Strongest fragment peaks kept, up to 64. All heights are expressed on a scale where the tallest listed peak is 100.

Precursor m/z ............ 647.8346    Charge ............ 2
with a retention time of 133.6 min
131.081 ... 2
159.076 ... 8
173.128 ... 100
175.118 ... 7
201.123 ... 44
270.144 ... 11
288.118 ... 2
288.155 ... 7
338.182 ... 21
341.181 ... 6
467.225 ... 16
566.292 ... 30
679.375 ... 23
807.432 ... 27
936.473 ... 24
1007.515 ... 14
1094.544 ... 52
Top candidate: SLSAEQIVEYR
Certainty: 99%
Monoisotopic mass: 1293.6565 Da | Precursor mass error: -1.4 ppm | Explained intensity: 100% | Cleavages seen: 9 of 10 | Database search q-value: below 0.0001 | Protein: Histidinol-phosphatase (PP_3157, Q88I44) | Residues: 2-12 | Organism: Pseudomonas putida | Order taken from the database: S1-L2
Peak annotations:
y1 175.118
y2 338.182
y3 467.225
y4 566.292
y5 679.375
y6 807.432
y7 936.473
y8 1007.515
y9 1094.544
b2 201.123
b3 288.155
b3-H2O 270.144
b4-H2O 341.181
a2 173.128
internal SA-CO 131.081
internal SA 159.076
internal SAE 288.118

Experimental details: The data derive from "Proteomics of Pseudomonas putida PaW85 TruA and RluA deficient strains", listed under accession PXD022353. organism=Pseudomonas putida KT2440. Recorded for this sample: strain: PaW85 (KT2440 isogenic); material: whole cells; genotype: truA deletion; medium: M9 glucose + casamino acids; time: mid-log phase. Proteins were cut into peptides with trypsin. Data acquired on LTQ Orbitrap XL.